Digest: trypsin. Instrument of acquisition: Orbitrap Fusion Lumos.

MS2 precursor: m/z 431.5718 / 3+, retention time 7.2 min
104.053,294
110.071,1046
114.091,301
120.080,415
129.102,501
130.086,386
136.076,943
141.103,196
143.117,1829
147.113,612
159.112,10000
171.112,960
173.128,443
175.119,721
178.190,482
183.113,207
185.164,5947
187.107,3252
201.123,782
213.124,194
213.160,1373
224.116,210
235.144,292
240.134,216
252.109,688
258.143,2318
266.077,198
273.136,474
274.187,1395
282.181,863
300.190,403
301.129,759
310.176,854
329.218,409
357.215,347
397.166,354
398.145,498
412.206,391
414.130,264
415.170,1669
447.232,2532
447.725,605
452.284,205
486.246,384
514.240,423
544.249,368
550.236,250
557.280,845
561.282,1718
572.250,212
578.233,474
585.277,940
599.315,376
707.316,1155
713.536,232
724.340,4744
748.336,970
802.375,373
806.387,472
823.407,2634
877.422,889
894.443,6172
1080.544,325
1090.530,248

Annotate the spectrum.
- 159.112: SV-CO internal
- 894.443: y7
- 185.164: a2
- 724.340: y5
- 187.107: SV internal
- 823.407: y6
- 447.232: y3
- 258.143: SVA internal
- 143.117: VA-CO internal
- 561.282: y4
- 415.170: YNH internal
- 213.160: b2
- 707.316: y5-NH3
- 110.071: imm. H
- 171.112: VA internal
- 136.076: imm. Y
- 877.422: y7-NH3
- 282.181: b3-H2O
- 310.176: y2
- 201.123: LS internal
- 301.129: HY internal
- 252.109: NH internal
- 147.113: y1
- 447.725: y7²⁺
- 129.102: y1-H2O
- 578.233: YNHY internal
- 273.136: HY-CO internal
- 806.387: y6-NH3
- 173.128: LS-CO internal
- 514.240: VYNH internal
- 300.190: b3
- 412.206: y6²⁺
- 130.086: y1-NH3
- 544.249: y4-NH3
- 357.215: SVAV internal
- 1080.544: y9
- 240.134: SVA-H2O internal
- 224.116: NH-CO internal
- 183.113: LS-H2O internal
- 452.284: b5-H2O

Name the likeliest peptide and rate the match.
* VLSVAVYNHYK: 0.99

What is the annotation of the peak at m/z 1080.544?
m/z 1080.544 is labelled y9, which refers to the last 9 residues (SVAVYNHYK), charge 1+.

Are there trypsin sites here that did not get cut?
None.

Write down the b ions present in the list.
b2 and b3.

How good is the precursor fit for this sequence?
By calculation the m/z is 431.5714, which means an error of +0.8 ppm.